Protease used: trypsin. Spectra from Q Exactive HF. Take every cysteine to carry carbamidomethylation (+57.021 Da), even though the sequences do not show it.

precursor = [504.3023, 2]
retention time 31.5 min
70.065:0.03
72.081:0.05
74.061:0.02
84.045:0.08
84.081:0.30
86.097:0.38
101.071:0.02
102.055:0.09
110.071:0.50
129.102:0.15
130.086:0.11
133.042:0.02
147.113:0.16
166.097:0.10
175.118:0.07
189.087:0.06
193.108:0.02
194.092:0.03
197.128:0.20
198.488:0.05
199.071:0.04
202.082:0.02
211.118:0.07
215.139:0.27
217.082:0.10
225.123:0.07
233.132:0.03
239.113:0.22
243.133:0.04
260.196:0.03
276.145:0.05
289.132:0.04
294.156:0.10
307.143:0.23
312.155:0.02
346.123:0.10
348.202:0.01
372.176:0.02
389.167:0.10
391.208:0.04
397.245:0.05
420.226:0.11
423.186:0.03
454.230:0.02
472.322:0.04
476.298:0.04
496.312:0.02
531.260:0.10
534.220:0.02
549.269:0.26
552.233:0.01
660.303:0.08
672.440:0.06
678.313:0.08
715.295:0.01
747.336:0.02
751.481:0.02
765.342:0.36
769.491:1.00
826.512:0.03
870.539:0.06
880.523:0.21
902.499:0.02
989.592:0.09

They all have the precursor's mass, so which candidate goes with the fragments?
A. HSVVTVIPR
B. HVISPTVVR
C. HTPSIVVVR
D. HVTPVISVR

Pick C, HTPSIVVVR.

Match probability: 99%
Peaks accounted for: P immonium 70.065, V immonium 72.081, T immonium 74.061, L/I immonium 86.097, H immonium 110.071, y1+ 175.118, a2+ 211.118, b2+ 239.113, internal PSIV 397.245, y4+ 472.322, internal PSIVV 496.312, y6+ 672.440, y7-H2O+ 751.481, y7+ 769.491, y8+ 870.539
Probably mixed in: ELSEELCK (2+), giving y1+ 147.113, b2+ 243.133, y2+ 307.143, y3+ 420.226, y4+ 549.269, y5+ 678.313, y6+ 765.342